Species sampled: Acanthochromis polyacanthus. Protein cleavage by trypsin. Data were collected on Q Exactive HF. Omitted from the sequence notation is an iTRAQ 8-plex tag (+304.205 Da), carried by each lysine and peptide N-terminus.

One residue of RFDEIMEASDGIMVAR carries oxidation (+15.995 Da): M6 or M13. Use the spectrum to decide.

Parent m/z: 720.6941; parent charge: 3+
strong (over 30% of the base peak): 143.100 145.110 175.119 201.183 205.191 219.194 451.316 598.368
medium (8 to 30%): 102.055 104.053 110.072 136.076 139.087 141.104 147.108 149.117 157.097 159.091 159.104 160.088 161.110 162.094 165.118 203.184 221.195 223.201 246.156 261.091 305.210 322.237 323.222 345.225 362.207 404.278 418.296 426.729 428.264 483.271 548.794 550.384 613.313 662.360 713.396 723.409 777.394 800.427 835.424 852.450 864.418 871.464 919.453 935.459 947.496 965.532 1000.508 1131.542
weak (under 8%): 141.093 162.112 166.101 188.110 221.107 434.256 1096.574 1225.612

Assigned site M13: RFDEIMEASDGIM(ox)VAR. Ion(s) b(7)^2 at 613.313, y(6) at 662.360 and y(8) at 864.418: match for M13, no match for M6.

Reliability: 99%
Explained peaks:
175.119,y(1)
246.156,y(2)
345.225,y(3)
662.360,y(6)
777.394,y(7)
864.418,y(8)
935.459,y(9)
723.409,b(3)
362.207,b(3)^2
852.450,b(4)
426.729,b(4)^2
965.532,b(5)
483.271,b(5)^2
1096.574,b(6)
548.794,b(6)^2
1225.612,b(7)
613.313,b(7)^2
428.264,y(4)-CH4SO
598.368,y(6)-CH4SO
713.396,y(7)-CH4SO
800.427,y(8)-CH4SO
871.464,y(9)-CH4SO
1000.508,y(10)-CH4SO
1131.542,y(11)-CH4SO
835.424,b(4)-NH3
102.055,Imm-E
104.053,Imm-M
305.210,cleaved tag